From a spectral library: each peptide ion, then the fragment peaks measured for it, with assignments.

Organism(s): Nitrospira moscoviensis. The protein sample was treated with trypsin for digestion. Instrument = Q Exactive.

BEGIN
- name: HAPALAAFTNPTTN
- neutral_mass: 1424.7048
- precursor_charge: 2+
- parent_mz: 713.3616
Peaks
101.072   86
110.072   450 (immonium H)
120.081   388 (immonium F)
122.072   376
129.103   477
130.087   95
133.061   317 (y1)
136.076   335
141.103   83 (int. AP-CO)
147.113   111
155.082   65
158.093   69
167.082   63
169.098   121 (int. AP)
171.113   213 (int. PT-CO)
173.129   83
175.120   296
181.097   114 (int. PT-H2O)
181.110   313 (a2)
183.150   94
185.092   72 (int. TT-H2O)
185.165   81
186.124   79
199.108   159 (int. PT)
199.181   68
203.103   71 (int. TT)
209.104   999 (b2)
212.104   72 (int. NP)
216.098   290 (y2-H2O)
217.083   138 (y2-NH3)
226.121   64
234.109   491 (y2)
244.166   65
246.157   460
251.115   169
282.146   211
282.183   129 (int. PAL)
295.140   68
311.172   71
325.225   69
353.220   139 (int. APAL)
377.193   77 (b4)
396.189   132
414.198   79 (y4-H2O)
415.185   114 (y4-NH3)
424.255   119 (int. PALAA)
432.209   365 (y4)
490.277   92 (b5)
519.778   65
561.313   231 (b6)
577.294   137
595.249   120
632.354   289 (b7)
718.388   163
779.424   184 (b8)
786.409   93
831.467   76
862.449   78 (b9-H2O)
880.456   76 (b9)
976.495   73 (b10-H2O)
994.514   150 (b10)
995.499   85
1104.553   79
1175.593   109 (b12-NH3)
END
Conf.: 0.99

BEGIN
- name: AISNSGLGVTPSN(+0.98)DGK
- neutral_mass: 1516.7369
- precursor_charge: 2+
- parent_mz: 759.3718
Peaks
116.431   65
117.599   118
129.102   146 (y1-H2O)
149.045   93
157.133   481 (a2)
167.055   485
179.637   74
185.127   249 (b2)
202.080   160
203.834   73
204.133   227 (y2)
209.067   118
221.082   124
221.862   70
225.042   150
239.093   304
247.794   73
259.100   77 (int. NSG)
299.060   999
305.970   75
310.108   87
319.160   242 (y3)
327.724   70
346.129   87
355.067   175
359.027   343
360.025   265
415.034   206
424.187   83
434.185   160 (y4)
456.883   92
521.213   95 (y5)
617.282   197
618.270   695 (y6)
719.316   189 (y7)
818.380   102 (y8)
875.395   212 (y9)
1506.322   93
END
Conf.: 0.99

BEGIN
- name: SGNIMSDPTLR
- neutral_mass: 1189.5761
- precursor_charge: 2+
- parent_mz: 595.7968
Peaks
84.045   47
84.082   81
86.097   219 (immonium L/I)
87.056   553 (immonium N)
88.040   18 (immonium D)
101.072   34
102.056   31
104.053   30 (immonium M)
110.072   62
117.066   40 (a2)
120.081   135
129.066   15
129.103   191
136.076   43
145.061   156 (b2)
147.113   20
158.092   21 (y1-NH3)
166.061   20
169.134   16
172.072   40 (int. GN)
175.087   16
175.119   171 (y1)
181.098   15 (int. PT-H2O)
183.113   36
185.165   16
199.108   20 (int. PT)
200.140   146 (int. NI-CO)
201.124   18
214.083   20
217.137   19
226.120   19
228.135   33 (int. NI)
231.109   52 (a3)
240.135   23
241.094   26 (b3-H2O)
249.124   37
259.104   520 (b3)
271.177   20 (y2-NH3)
279.147   17
285.158   19 (int. GNI)
288.204   17 (y2)
297.120   51
307.116   22
311.148   16
327.167   91
344.194   98 (a4)
355.071   14
355.161   20 (b4-NH3)
357.068   23
365.183   41
372.188   62 (b4)
390.146   17
404.226   17
410.204   105 (y7^2+)
442.277   30
468.296   32 (y4-H2O)
469.280   50 (y4-NH3)
486.304   999 (y4)
601.335   33 (y5)
688.364   206 (y6)
772.434   51
801.394   14 (y7-H2O)
819.404   338 (y7)
932.491   48 (y8)
END
Conf.: 0.99